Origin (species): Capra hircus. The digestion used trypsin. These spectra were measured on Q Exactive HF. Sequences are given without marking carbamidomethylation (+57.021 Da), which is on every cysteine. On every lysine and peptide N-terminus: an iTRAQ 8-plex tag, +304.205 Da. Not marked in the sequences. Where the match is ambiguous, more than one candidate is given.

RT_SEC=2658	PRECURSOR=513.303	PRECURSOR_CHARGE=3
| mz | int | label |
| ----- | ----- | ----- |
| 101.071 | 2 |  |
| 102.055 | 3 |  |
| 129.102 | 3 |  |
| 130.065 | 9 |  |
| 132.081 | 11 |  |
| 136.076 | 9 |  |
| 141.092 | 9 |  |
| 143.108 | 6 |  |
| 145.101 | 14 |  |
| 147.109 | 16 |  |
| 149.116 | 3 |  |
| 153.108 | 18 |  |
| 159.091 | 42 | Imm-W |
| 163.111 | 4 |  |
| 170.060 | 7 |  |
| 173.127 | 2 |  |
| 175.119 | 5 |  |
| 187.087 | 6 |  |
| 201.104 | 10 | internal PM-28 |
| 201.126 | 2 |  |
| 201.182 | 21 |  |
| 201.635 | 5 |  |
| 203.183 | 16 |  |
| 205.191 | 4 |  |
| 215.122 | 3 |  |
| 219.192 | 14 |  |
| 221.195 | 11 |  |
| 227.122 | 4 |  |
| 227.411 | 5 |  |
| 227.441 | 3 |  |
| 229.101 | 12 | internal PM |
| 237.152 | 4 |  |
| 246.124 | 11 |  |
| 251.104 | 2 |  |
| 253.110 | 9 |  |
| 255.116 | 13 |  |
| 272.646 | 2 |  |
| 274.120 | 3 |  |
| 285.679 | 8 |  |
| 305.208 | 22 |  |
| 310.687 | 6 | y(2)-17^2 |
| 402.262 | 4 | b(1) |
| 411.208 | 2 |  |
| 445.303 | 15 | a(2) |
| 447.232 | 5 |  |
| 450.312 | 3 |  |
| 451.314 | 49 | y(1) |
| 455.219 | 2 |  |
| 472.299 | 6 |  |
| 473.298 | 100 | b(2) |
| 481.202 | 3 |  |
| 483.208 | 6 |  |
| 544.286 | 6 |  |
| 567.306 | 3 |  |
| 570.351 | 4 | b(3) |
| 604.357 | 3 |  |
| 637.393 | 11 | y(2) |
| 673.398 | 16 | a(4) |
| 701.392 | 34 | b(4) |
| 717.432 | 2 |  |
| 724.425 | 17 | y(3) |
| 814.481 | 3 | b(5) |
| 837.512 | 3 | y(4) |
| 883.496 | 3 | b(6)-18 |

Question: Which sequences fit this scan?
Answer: {"PAPMISWK": "99%"}